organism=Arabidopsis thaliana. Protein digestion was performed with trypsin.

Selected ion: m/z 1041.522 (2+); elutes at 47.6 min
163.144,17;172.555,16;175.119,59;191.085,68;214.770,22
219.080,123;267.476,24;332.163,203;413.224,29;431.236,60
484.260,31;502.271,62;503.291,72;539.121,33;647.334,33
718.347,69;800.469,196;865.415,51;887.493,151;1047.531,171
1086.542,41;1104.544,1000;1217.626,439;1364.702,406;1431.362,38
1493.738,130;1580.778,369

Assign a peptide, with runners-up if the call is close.
1. SMLVASEFIGC[Carbamidomethyl]SPSLSGAIR (confidence 99%)

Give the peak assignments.
175.119 [y1], 503.291 [y5], 800.469 [y8], 887.493 [y9], 1047.531 [y10], 1104.544 [y11], 1217.626 [y12], 1364.702 [y13], 1493.738 [y14], 1580.778 [y15], 219.080 [b2], 332.163 [b3], 431.236 [b4], 502.271 [b5], 718.347 [b7], 865.415 [b8], 1086.542 [y11-H2O], 413.224 [b4-H2O], 484.260 [b5-H2O], 191.085 [a2]

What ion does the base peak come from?
The annotation at m/z 1104.544 is y11, which stands for the last 11 residues (GCSPSLSGAIR), charge 1+.

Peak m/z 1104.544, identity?
At m/z 1104.544 the ion is y11, which denotes the last 11 residues (GCSPSLSGAIR), charge 1+.